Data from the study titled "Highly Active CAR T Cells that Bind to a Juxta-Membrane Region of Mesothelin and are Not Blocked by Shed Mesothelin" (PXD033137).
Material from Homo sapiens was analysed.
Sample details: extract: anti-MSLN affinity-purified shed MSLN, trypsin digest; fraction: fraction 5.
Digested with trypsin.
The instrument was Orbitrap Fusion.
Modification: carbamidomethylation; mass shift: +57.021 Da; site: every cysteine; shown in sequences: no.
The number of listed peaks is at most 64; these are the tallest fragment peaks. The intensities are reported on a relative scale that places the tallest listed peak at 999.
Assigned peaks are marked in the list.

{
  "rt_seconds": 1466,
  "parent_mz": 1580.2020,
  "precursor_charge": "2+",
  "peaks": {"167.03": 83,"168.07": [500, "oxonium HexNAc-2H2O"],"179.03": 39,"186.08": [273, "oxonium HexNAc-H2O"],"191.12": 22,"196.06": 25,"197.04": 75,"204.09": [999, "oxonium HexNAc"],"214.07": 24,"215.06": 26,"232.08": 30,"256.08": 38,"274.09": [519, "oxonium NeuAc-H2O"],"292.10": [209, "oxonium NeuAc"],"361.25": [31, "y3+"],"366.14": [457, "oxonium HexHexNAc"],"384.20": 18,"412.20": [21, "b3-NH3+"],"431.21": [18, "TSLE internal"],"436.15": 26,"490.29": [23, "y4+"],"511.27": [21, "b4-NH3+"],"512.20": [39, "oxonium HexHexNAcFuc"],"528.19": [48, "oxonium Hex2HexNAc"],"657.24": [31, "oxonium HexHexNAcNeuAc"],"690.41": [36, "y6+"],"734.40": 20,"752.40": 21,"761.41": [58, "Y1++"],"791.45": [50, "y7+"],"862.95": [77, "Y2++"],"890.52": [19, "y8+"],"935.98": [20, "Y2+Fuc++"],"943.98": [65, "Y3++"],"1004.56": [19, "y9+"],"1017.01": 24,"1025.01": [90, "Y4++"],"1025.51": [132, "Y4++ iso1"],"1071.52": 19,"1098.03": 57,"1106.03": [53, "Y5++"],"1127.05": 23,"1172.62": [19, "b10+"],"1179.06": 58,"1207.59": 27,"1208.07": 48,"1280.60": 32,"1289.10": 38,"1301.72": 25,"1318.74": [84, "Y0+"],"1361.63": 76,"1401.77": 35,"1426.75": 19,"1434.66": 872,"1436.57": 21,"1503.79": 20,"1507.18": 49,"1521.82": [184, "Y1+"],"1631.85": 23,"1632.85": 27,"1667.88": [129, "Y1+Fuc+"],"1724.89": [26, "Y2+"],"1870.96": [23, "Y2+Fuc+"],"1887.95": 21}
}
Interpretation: KWNVTSLETLK, glycosylated (about 1841 Da of glycan, composition uncertain), 90%
Precursor neutral mass: 3158.389 Da